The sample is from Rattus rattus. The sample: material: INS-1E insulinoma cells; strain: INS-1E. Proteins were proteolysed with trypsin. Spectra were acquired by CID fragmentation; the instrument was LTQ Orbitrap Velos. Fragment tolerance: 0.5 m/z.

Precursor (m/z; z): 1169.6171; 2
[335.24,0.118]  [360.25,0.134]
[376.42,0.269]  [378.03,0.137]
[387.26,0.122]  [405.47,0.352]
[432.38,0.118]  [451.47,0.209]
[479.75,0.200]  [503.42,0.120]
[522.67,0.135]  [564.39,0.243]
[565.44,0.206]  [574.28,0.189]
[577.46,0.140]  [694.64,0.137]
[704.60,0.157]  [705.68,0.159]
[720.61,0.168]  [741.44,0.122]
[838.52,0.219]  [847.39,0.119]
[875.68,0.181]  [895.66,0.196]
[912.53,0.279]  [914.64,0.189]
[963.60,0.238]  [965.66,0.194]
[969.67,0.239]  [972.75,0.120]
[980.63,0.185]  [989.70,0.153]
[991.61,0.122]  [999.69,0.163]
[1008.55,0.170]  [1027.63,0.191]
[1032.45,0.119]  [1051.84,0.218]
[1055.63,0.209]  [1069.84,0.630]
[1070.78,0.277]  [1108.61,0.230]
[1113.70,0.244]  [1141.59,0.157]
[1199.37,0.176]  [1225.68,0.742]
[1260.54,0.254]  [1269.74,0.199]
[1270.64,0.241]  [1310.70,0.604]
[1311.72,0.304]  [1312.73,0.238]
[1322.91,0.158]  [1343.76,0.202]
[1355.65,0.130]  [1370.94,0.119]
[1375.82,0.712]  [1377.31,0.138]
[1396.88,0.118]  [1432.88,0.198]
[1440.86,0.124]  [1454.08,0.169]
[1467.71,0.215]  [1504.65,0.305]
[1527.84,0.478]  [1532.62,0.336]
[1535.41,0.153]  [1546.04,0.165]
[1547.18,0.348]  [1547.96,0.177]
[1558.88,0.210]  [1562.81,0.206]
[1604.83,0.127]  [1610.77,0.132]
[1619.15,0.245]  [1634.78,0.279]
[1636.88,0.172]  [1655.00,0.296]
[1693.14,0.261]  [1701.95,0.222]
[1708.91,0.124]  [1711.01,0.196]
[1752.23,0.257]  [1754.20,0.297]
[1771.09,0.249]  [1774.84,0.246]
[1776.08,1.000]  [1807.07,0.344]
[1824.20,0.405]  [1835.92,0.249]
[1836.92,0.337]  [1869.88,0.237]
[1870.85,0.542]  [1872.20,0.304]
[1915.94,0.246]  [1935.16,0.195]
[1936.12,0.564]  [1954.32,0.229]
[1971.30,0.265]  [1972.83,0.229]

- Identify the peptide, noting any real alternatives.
  (itraq8)-VVSNFM(ox)DFDENGVLK(itraq8)
Estimated confidence: very high

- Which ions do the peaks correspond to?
  451.47 is y1 +K(itraq8); 564.39 is y2 +L; 720.61 is y4 +GV; 963.60 is y6 +EN; 1225.68 is y8 +FD; 1634.78 is y11 +FM(ox)D; 1835.92 is y13 +SN; 1935.16 is y14 +V; 503.42 is b2 +(itraq8)-VV; 704.60 is b4 +SN; 1113.70 is b7 +FM(ox)D; 1260.54 is b8 +F; 1375.82 is b9 +D; 1504.65 is b10 +E; 1774.84 is b13 +NGV; 980.63 is b6-H2O; 1869.88 is b14-H2O; 1870.85 is b14-NH3; 376.42 is a1; 1836.92 is y13 isotope

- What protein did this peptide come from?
  5'-nucleotidase (Nt5c3a, A6K120, Rattus norvegicus), residues 221 to 235.

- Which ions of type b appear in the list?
  b2, b4, b7, b8, b9, b10 and b13.

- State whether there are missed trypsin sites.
  There are none.